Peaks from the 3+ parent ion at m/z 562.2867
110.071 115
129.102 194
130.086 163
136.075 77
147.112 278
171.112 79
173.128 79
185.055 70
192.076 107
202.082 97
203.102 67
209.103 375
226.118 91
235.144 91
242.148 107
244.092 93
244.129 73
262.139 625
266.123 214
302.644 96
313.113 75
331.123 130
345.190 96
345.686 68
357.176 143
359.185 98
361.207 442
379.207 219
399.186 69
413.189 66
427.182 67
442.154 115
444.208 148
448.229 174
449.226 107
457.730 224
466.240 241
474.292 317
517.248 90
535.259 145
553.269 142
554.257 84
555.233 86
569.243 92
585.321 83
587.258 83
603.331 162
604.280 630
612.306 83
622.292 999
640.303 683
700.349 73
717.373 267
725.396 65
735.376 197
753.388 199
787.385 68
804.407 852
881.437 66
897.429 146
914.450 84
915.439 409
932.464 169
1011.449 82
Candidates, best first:
1. AHGLSSSLQSNELVDK, probability 99%
Modifications: none
Chemical formula: C70H117N21O27
Monoisotopic mass: 1683.8428 Da
Error: -2.7 ppm
Matched intensity: 78%
From protein: Zinc finger CCHC domain-containing protein 7 (ZCCHC7, Q8N3Z6)
Observed mass: 1683.838 Da
Assignments: 147.112 y_1; 262.139 y_2; 361.207 y_3; 474.292 y_4; 603.331 y_5; 717.373 y_6; 804.407 y_7; 932.464 y_8; 209.103 b_2; 266.123 b_3; 379.207 b_4; 466.240 b_5; 553.269 b_6; 640.303 b_7; 753.388 b_8; 881.437 b_9; 129.102 y_1-H2O; 130.086 y_1-NH3; 244.129 y_2-H2O; 585.321 y_5-H2O; 700.349 y_6-NH3; 787.385 y_7-NH3; 914.450 y_8-H2O; 915.439 y_8-NH3; 457.730 y_8-H2O 2+; 448.229 b_5-H2O; 535.259 b_6-H2O; 622.292 b_7-H2O; 735.376 b_8-H2O; 612.306 a_7; 725.396 a_8; 171.112 internal-GL; 202.082 internal-SN; 242.148 internal-LQ; 244.092 internal-NE; 313.113 internal-SNE-H2O; 331.123 internal-SNE; 357.176 internal-NEL; 444.208 internal-SNEL; 110.071 immonium H

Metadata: Species sampled: Homo sapiens. The peptide ions were fragmented by HCD.